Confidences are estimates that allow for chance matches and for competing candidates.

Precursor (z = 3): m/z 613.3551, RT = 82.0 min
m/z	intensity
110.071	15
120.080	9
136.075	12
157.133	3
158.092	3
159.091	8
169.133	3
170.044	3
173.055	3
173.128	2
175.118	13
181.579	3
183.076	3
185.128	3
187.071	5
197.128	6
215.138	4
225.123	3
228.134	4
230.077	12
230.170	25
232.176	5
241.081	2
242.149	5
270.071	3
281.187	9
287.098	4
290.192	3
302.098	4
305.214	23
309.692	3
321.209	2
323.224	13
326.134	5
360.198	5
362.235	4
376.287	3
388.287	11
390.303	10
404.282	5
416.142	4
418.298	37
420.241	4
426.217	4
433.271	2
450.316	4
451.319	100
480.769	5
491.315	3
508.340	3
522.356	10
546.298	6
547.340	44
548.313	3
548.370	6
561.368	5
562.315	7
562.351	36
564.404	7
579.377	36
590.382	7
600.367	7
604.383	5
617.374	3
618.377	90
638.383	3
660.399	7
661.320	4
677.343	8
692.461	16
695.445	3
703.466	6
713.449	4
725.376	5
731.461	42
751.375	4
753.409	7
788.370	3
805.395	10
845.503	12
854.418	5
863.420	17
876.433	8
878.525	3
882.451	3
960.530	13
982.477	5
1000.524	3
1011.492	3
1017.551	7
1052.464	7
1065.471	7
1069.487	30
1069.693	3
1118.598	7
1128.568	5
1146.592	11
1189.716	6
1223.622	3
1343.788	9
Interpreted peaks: 451.32 -> y1, 579.38 -> y2, 290.19 -> y2++, 692.46 -> y3, 878.53 -> y5, 418.30 -> b1, 547.34 -> b2, 618.38 -> b3, 731.46 -> b4, 845.50 -> b5, 960.53 -> b6, 1017.55 -> b7, 1146.59 -> b8, 561.37 -> y2-H2O, 562.35 -> y2-NH3, 600.37 -> b3-H2O, 713.45 -> b4-H2O, 1000.52 -> b7-NH3, 390.30 -> a1, 590.38 -> a3, 703.47 -> a4, 1118.60 -> a8, 157.13 -> int. AL-CO, 173.06 -> int. DG, 185.13 -> int. AL, 187.07 -> int. GE, 228.13 -> int. LN, 230.08 -> int. ND, 242.15 -> int. LQ, 287.10 -> int. NDG, 302.10 -> int. DGE, 416.14 -> int. NDGE, 305.21 -> intact tag
Top hit: (tmtpro)-IEALNDGELQK(tmtpro)
Chance of being right: 99%
Competing matches: nothing close
Molecular formula: C68[13C]14H138N16[15N]4O26; Calculated mass: 1837.0442 Da; Error: -0.4 ppm; Matched intensity: 58%; Cleavages seen: 10 of 10; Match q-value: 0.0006; Protein match: Hsc70-interacting protein (St13, Q99L47); Protein positions: 121-131; Organism: Mus musculus; Neutral mass: 1837.043 Da; Stretches of unproven order: none

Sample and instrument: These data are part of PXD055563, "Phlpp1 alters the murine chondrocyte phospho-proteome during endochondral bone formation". The material is from Mus musculus. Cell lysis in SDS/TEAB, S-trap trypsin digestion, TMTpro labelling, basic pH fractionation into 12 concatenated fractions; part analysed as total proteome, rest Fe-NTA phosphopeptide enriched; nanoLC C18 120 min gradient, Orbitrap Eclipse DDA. Recorded for this sample: material: chondrocytes; extract: total protein (unenriched); fraction: 12. Digested with trypsin.